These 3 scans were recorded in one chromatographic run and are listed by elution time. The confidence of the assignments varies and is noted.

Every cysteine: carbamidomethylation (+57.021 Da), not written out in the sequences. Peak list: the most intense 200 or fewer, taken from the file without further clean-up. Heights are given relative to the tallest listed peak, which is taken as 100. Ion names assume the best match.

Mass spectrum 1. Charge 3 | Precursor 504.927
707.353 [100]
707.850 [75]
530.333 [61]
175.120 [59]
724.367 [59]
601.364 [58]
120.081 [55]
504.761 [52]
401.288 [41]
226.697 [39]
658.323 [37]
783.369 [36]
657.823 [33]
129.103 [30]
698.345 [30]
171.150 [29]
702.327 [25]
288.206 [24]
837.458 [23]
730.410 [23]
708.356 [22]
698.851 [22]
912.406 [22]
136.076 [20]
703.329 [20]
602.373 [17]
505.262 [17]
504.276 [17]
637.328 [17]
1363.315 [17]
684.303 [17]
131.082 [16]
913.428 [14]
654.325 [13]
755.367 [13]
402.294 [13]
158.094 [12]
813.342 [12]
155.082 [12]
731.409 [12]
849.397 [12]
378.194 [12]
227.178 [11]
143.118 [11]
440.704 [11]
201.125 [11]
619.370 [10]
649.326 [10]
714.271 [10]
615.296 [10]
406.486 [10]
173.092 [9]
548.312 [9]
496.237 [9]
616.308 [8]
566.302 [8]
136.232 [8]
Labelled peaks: y12++ = 707.353; y12++ M+1 = 707.850; y4 = 530.333; y1 = 175.120; y5 = 601.364; y3 = 401.288; y11++ M+1 = 658.323; b7 = 783.369; y11++ = 657.823; y12-H2O++ = 698.345; a2 = 171.150; y2 = 288.206; y6 = 730.410; y12++ M+2 = 708.356; y12-H2O++ M+1 = 698.851; b8 = 912.406; y5 M+1 = 602.373; b6 = 654.325; a7 = 755.367; y3 M+1 = 402.294; y1-NH3 = 158.094; y6 M+1 = 731.409; int(II) = 227.178
Proposed sequence: VVDRDS[Dehydrated]EEAEIIR [long shot, 30%] / VVD[Dehydrated]RDSEEAEIIR [long shot, 25%] / VVDRD[Dehydrated]SEEAEIIR [long shot, 25%] / VVDRDSE[Dehydrated]EAEIIR [long shot, 10%]

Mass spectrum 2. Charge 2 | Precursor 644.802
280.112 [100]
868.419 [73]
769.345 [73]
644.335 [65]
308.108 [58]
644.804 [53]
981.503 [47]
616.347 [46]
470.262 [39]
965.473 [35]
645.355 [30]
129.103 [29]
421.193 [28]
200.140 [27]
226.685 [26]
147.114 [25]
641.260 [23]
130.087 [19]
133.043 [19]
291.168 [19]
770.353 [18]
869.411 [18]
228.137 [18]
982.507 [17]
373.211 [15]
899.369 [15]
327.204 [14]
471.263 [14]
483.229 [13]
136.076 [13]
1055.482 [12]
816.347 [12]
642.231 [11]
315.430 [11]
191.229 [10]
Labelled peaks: a2 = 280.112; y9 = 868.419; y8 = 769.345; b2 = 308.108; p++ = 644.804; y10 = 981.503; y1-H2O = 129.103; b3 = 421.193; y1 = 147.114; y1-NH3 = 130.087; a1 = 133.043; y3 = 291.168; y8 M+1 = 770.353; int(VGA) = 228.137; y10 M+1 = 982.507; y4-NH3 = 373.211; b8 = 899.369
Proposed sequence: CFIVGADNVGSK and a sodium ion in place of a proton (+21.982 Da), position not fixed by the fragments [very likely, 90%]

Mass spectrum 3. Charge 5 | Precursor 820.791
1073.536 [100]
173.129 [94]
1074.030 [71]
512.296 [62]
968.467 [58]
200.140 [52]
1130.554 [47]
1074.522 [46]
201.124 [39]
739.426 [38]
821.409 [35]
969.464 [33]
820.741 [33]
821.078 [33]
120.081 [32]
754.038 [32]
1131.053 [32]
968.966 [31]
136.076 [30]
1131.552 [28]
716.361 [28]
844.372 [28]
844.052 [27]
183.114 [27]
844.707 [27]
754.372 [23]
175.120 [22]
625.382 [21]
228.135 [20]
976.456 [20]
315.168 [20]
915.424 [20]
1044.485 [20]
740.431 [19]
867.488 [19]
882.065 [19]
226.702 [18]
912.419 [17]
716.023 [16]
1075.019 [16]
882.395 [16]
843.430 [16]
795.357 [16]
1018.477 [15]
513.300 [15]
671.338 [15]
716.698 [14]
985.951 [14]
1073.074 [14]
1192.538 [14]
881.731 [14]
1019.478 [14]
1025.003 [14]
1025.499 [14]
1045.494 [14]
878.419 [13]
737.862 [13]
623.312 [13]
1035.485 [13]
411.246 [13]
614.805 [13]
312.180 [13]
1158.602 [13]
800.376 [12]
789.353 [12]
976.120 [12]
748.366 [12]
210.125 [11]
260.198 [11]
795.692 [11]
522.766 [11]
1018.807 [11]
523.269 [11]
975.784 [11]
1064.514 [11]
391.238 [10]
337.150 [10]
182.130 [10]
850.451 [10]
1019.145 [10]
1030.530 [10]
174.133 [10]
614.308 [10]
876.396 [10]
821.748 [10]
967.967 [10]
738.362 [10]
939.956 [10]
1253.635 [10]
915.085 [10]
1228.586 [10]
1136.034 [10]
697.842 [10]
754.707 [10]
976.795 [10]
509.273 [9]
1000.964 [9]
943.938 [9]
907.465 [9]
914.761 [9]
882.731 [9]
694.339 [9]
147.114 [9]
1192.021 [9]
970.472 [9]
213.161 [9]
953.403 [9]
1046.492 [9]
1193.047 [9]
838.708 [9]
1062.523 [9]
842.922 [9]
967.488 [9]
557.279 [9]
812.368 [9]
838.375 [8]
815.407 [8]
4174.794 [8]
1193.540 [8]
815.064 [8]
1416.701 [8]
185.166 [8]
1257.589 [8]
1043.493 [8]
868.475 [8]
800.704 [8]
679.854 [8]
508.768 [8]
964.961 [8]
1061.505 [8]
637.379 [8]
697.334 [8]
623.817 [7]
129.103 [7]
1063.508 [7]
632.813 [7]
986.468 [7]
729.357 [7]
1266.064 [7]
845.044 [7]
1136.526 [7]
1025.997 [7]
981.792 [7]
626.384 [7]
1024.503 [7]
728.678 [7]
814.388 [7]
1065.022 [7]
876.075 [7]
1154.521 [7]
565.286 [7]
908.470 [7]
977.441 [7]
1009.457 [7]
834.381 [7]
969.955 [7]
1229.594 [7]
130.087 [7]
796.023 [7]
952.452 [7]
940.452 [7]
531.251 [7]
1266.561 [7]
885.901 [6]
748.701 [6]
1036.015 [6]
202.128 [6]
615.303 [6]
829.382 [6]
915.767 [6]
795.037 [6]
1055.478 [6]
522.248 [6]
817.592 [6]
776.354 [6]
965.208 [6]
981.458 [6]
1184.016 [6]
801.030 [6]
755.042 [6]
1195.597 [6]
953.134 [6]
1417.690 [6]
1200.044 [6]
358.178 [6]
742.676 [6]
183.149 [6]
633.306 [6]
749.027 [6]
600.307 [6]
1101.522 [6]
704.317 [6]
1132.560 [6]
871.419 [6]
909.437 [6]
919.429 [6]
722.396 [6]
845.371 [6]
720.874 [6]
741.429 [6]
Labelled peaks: y4 = 512.296; a2 = 200.140; y6 = 739.426; F immonium = 120.081; Y immonium = 136.076; y23+++ = 844.052; y1 = 175.120; y5 = 625.382; b2 = 228.135; int(LSGG) = 315.168; b8-NH3 = 915.424; b9-NH3 = 1044.485; y6 M+1 = 740.431; y7 = 867.488; y24+++ M+1 = 882.065; y24+++ M+2 = 882.395; y15++ M+1 = 843.430; y4 M+1 = 513.300; b12-NH3++ = 671.338; y24+++ = 881.731; b9-NH3 M+1 = 1045.494; y13++ = 737.862; b11++ = 623.312; y3 = 411.246; b11-NH3++ = 614.805; y2 = 312.180; y9 = 1158.602; b2-H2O = 210.125; y7-NH3 = 850.451; y8 = 1030.530; b11-H2O++ = 614.308; y13++ M+1 = 738.362; b11-NH3 = 1228.586; y25+++ = 914.761; y24+++ M+3 = 882.731; y12++ = 694.339; y22++ = 1192.021; b9-NH3 M+2 = 1046.492; y15++ = 842.922; b5-H2O = 557.279; b19++ = 1043.493; b12++ = 679.854; b9 = 1061.505; b11++ M+1 = 623.817; y13-NH3++ = 729.357; y5 M+1 = 626.384; y21-H2O++ = 1154.521; b11-NH3 M+1 = 1229.594; y26+++ = 952.452; b9++ = 531.251; b11-NH3++ M+1 = 615.303; b9-H2O++ = 522.248; b22-NH3++ = 1200.044; b3-NH3 = 358.178; y16+++ = 600.307; y6-NH3 = 722.396; b13-NH3++ = 720.874; y6 M+2 = 741.429
Proposed sequence: QVFAENKDEIALVLFGTDGTDNPLSGGDQYQNITVHR with a calcium ion in place of two protons (+37.947 Da); the site is not settled [very likely, 90%]

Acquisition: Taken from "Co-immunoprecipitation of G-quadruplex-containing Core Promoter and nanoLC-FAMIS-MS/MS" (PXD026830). Material from Homo sapiens was analysed. The study asks how G-quadruplex structures in core promoter DNA influence transcription by identifying nuclear proteins that bind a biotin-labeled G4-forming core promoter DNA. Pull-downs with HEK293T nuclear extract were done with or without the G4-stabilizing ligand TMPyP4 (20 µM). Recorded for this sample: strain: HEK293T; material: nuclear extract; extract: pull-down with biotinylated G4-containing core promoter DNA; treatment: vehicle (DMSO). Digestion protease: trypsin. Run on Orbitrap Exploris 480, fragmented with HCD.